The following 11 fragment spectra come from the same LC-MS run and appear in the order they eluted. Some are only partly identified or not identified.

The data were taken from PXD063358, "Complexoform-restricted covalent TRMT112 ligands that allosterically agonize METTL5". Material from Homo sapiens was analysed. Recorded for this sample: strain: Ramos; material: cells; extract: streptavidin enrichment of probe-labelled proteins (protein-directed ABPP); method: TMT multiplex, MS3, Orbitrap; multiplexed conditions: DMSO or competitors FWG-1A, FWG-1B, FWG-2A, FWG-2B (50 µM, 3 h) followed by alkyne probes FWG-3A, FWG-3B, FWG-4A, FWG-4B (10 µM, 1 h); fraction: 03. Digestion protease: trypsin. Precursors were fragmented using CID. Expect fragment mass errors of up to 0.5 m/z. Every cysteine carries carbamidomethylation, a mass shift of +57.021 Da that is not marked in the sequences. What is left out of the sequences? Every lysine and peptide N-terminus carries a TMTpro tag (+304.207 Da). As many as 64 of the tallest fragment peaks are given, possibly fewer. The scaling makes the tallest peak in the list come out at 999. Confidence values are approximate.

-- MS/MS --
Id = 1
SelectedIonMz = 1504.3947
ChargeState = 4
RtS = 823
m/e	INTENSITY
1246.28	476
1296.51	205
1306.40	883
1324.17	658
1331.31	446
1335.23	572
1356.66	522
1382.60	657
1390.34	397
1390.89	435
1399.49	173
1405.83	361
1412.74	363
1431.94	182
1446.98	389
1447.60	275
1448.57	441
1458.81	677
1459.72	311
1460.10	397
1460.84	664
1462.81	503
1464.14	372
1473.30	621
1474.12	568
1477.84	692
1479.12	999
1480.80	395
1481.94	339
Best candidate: no reliable match
Observed mass: 6013.550 Da

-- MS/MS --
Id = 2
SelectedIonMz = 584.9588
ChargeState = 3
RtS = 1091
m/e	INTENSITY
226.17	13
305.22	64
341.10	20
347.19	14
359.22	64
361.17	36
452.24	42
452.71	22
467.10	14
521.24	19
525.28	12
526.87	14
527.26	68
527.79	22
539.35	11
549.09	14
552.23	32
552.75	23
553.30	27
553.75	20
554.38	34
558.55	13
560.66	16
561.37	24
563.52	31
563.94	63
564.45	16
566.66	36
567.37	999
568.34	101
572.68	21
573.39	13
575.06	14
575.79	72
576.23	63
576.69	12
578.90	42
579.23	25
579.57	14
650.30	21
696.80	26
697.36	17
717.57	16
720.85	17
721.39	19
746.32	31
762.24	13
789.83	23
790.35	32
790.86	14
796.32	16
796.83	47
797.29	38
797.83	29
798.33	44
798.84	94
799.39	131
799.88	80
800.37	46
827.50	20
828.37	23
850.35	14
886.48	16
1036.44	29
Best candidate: GCQAEADRAEVSR
Match confidence: 0.85
Modified residues: only the fixed ones
Formula: C63[13C]7H118N22[15N]2O26S
Precursor error: +0.0 ppm
Bond coverage: 6 of 12
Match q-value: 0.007
Observed mass: 1751.855 Da
Fragment ions:
y6²⁺ 359.22
y3 361.17
y10²⁺ 552.23
y5 561.37
b3 650.30
b11²⁺ 746.32
b12²⁺ 789.83
b7 1036.44

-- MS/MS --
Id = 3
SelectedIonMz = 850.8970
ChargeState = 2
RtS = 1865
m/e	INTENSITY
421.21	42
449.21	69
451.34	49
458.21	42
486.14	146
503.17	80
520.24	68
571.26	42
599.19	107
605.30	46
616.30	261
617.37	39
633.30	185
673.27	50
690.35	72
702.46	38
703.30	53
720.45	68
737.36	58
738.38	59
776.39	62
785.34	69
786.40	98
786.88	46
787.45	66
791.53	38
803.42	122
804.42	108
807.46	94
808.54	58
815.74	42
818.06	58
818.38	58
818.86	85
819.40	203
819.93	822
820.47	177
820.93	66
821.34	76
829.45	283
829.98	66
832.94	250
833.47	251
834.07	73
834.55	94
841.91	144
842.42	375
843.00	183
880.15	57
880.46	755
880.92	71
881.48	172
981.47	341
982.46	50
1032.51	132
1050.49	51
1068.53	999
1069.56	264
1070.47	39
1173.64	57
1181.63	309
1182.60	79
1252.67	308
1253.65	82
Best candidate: not identified
Observed mass: 1699.779 Da

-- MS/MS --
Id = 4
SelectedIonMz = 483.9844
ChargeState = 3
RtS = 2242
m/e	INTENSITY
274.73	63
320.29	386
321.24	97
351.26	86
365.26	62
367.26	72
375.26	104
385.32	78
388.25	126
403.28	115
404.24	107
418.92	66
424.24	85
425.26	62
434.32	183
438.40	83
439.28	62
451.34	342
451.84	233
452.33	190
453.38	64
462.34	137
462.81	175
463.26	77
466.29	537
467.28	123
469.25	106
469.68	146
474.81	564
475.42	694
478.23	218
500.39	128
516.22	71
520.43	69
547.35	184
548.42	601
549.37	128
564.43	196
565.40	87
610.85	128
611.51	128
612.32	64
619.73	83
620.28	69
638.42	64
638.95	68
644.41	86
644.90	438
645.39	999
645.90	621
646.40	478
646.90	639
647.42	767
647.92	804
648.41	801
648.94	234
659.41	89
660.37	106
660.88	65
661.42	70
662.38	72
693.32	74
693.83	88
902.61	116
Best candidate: NTRLLPK
Match confidence: 0.85
Modified residues: only the fixed ones
Formula: C53[13C]14H118N14[15N]4O16
Precursor error: -0.7 ppm
Bond coverage: 5 of 6
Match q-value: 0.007
Observed mass: 1448.931 Da
Fragment ions:
y2²⁺ 274.73
y4²⁺ 388.25
y1-NH3 434.32
y1 451.34
b5²⁺ 451.84
y5²⁺ 466.29
prec-H2O³⁺ 478.23
b6²⁺ 500.39
y6²⁺ 516.22
b2 520.43
y2 548.42
y2 M+1 549.37
y3-NH3 644.41
a3 648.41
b3-NH3 659.41
b5 902.61

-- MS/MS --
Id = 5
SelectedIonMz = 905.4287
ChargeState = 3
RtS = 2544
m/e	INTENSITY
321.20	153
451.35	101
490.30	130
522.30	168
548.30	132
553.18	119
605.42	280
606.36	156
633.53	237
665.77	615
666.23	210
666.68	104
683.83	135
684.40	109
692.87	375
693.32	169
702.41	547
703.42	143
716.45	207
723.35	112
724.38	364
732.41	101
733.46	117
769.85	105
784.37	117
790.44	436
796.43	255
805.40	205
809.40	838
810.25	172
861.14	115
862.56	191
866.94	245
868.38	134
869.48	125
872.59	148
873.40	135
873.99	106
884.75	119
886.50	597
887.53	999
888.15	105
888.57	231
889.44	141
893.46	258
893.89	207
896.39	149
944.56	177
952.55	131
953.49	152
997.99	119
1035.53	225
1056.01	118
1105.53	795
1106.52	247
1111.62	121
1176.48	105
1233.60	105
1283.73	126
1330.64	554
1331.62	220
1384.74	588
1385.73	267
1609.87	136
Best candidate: CEECGRSFTCRQDLCK
Match confidence: 0.85
Modified residues: only the fixed ones
Formula: C97[13C]14H182N30[15N]4O36S4
Precursor error: -1.7 ppm
Bond coverage: 8 of 15
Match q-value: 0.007
Observed mass: 2713.264 Da
Fragment ions:
y1 451.35
b8²⁺ 665.77
y8²⁺ 692.87
b14³⁺ 702.41
b9²⁺ 716.45
b3 723.35
y3 724.38
b10²⁺ 796.43
y11²⁺ 888.15
y7 1283.73
b8 1330.64
b8 M+1 1331.62
y8 1384.74
y8 M+1 1385.73

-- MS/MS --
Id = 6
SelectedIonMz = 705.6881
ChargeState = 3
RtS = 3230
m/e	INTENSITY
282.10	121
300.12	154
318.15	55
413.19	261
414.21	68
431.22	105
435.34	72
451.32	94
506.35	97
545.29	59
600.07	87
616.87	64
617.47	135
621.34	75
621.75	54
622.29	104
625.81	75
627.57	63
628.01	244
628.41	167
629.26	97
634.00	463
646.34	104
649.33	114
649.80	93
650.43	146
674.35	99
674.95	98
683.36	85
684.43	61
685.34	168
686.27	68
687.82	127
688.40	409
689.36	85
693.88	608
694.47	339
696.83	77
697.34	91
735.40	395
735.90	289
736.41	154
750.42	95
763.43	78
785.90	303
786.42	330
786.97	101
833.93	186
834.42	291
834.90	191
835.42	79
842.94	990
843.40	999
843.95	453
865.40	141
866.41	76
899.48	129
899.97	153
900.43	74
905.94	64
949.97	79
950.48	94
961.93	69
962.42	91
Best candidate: unknown
Observed mass: 2114.042 Da

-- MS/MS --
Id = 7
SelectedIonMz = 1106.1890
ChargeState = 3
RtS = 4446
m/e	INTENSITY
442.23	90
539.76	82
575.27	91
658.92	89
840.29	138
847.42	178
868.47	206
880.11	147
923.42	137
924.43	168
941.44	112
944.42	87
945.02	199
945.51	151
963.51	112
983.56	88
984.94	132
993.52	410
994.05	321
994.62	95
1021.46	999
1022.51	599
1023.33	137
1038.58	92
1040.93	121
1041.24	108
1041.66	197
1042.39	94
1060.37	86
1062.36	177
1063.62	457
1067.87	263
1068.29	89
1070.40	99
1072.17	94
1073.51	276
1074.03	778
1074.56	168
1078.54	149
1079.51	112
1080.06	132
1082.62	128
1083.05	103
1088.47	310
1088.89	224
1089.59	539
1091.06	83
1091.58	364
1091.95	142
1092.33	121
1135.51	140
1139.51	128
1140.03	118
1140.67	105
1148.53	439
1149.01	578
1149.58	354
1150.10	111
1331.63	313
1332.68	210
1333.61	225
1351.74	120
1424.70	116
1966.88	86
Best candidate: not identified
Observed mass: 3315.545 Da

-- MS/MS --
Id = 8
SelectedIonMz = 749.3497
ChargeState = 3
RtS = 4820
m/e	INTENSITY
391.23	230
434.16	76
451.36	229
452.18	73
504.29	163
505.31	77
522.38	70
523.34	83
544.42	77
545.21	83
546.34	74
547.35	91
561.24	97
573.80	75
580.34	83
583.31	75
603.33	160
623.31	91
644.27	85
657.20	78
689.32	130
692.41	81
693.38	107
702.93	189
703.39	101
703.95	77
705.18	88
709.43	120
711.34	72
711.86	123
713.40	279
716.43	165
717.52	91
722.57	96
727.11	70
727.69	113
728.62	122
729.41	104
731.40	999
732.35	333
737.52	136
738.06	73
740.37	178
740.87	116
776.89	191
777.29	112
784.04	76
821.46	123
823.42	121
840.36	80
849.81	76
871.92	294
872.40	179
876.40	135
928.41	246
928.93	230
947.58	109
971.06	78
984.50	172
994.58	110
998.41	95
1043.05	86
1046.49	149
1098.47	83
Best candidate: EFQCEDGEACIVLSER
Match confidence: 0.90
Modified residues: only the fixed ones
Formula: C87[13C]7H149N23[15N]2O34S2
Precursor error: -1.9 ppm
Bond coverage: 10 of 15
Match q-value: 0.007
Observed mass: 2245.027 Da
Fragment ions:
y3 391.23
b1 434.16
y4 504.29
y5 603.33
y12²⁺ 689.32
b3-NH3 692.41
b3 709.43
y6 716.43
y6 M+1 717.52
b12²⁺ 871.92
y7 876.40
b13²⁺ 928.41
y8 947.58
b5 998.41

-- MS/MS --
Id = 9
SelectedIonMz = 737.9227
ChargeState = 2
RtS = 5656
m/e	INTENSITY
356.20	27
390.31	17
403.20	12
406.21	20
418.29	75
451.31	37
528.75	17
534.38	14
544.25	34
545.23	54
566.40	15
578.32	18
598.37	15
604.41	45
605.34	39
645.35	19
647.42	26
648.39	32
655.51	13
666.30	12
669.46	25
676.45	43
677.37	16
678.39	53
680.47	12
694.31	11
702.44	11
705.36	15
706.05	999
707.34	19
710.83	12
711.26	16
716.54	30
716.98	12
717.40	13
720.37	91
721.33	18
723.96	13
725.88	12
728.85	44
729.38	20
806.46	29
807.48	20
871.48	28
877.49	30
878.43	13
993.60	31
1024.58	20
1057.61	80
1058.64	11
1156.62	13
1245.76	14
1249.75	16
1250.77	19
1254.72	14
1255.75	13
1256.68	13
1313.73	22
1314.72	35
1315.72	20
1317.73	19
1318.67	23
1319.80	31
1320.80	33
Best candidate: LWMAAM[+15.9949]K
Match confidence: 0.90
Modified residues: oxidation on M6
Formula: C55[13C]14H113N11[15N]4O15S2
Precursor error: -1.7 ppm
Bond coverage: 5 of 6
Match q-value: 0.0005
Observed mass: 1473.831 Da
Fragment ions:
b1 418.29
y1 451.31
b2 604.41
y3 669.46
prec-H2O²⁺ 728.85
b4 806.46
b4 M+1 807.48
y5 871.48
b5 877.49
b5 M+1 878.43
b6 1024.58
y6 1057.61
y6 M+1 1058.64

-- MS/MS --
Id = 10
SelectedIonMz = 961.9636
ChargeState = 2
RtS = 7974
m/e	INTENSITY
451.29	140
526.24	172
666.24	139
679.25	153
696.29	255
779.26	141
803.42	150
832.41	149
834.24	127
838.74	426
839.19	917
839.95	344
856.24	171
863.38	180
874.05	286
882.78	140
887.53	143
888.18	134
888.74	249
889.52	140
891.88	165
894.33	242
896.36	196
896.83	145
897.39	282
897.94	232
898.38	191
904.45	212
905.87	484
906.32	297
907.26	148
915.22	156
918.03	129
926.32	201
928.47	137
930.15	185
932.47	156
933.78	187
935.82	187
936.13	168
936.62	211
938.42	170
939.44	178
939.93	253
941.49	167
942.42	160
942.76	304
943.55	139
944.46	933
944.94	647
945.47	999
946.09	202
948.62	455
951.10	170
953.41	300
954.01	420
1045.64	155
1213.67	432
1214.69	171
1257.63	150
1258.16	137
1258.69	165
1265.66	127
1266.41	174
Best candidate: no reliable match
Observed mass: 1921.913 Da

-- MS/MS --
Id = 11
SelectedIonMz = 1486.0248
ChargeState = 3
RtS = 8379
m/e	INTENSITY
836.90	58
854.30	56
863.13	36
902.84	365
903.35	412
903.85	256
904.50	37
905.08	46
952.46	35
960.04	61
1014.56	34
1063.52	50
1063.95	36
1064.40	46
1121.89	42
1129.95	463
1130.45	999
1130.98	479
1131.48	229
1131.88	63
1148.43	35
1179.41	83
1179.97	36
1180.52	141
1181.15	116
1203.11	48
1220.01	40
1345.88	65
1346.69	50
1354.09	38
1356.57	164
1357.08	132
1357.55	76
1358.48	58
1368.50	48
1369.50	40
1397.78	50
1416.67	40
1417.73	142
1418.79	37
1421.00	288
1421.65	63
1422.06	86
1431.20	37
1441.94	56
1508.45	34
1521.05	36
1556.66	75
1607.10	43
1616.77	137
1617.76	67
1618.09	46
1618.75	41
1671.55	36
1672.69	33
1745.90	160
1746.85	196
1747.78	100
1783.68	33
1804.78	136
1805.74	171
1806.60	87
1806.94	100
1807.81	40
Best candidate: LGLGIDEDEVAAEEPNAAVPDEIPPLEGDEDASRM[+15.9949]EEVD
Match confidence: 0.90
Modified residues: oxidation on M35
Formula: C181[13C]7H296N44[15N]2O76S
Precursor error: -1.8 ppm
Bond coverage: 8 of 38
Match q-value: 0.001
Observed mass: 4455.053 Da
Fragment ions:
y16²⁺ 903.35
y8 952.46
y20²⁺ 1130.45
y21²⁺ or y10-NH3 1179.41
b10 1345.88
b10 M+1 1346.69
y25²⁺ 1356.57
y12 1368.50
y12 M+1 1369.50
b11 1416.67
y26²⁺ 1421.00
b13 1616.77
b13 M+1 1617.76
b14 1745.90
b14 M+1 1746.85
y16 1804.78
y16 M+1 1805.74